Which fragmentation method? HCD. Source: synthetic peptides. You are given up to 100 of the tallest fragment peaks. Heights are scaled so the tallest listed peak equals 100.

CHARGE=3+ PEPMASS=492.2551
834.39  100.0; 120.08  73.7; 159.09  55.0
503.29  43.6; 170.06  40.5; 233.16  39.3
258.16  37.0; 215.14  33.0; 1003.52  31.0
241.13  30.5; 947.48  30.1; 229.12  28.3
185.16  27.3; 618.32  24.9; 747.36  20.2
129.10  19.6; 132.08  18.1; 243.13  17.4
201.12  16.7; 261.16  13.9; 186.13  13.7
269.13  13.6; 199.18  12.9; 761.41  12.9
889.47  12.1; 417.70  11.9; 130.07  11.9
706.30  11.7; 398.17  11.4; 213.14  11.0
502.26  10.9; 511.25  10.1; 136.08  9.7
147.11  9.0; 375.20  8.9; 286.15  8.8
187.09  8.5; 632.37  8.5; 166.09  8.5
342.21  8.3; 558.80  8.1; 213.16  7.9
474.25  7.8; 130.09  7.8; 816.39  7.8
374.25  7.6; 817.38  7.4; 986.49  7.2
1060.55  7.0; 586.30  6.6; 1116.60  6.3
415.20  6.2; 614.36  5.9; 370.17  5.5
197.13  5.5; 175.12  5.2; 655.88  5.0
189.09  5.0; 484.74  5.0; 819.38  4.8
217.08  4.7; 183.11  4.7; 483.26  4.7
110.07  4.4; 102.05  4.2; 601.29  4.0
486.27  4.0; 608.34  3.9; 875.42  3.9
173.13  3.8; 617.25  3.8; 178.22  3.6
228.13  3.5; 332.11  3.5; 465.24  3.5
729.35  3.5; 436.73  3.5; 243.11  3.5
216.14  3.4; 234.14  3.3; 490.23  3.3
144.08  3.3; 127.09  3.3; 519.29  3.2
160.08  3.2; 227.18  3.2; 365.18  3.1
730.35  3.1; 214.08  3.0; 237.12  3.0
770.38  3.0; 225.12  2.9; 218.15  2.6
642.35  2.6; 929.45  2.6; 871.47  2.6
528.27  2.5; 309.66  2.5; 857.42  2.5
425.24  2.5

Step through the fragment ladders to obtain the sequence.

With a charge of 3+, the precursor at m/z 492.2551 amounts to 1473.743 Da as a neutral molecule.

y ladder (C-terminus first), start = water + proton (19.018):
y1 147.11: +128.09 = K
y2 218.15: +71.04 = A
y3 374.25: +156.10 = R
y4 503.29: +129.04 = E
y5 618.32: +115.03 = D
y6 747.36: +129.04 = E
y7 834.39: +87.03 = S
y8 947.48: +113.09 = L/I
y9 1060.55: +113.07 = L/I
Mass difference, last y ion to MH+: 414.20 = a gap of unknown composition

Reading the b ions from the N-terminus, with a proton (1.007) as the start:
b2 286.15: +285.14 = a gap that could be E + R, or V + W
b3 415.20: +129.05 = E
b4 528.27: +113.07 = L/I

These steps get as far as [285.14 Da]ELLSEDERAK, leaving the gaps open. Any L could be I.

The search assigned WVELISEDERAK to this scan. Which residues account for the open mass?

The gap of 285.14 is WV, calculated 285.148.
Calculated mass 1473.746 Da; observed 1473.743 Da.

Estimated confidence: confident
Assigned peaks: imm E at 102.05, y1-H2O at 129.10, y1-NH3 at 130.09, y1 at 147.11, imm W at 159.09, y2-NH3 at 201.12, y2 at 218.15, a2 at 258.16, b2 at 286.15, y5++ at 309.66, int SED at 332.11, y6-H2O++ at 365.18, y3 at 374.25, b3 at 415.20, y7++ at 417.70, y8++ at 474.25, y4-NH3 at 486.27, y4 at 503.29, b4 at 528.27, y10-H2O++ at 586.30, y5-NH3 at 601.29, y5 at 618.32, y6-H2O at 729.35, y6 at 747.36, y7-H2O at 816.39, y7 at 834.39, y8 at 947.48, y9 at 1060.55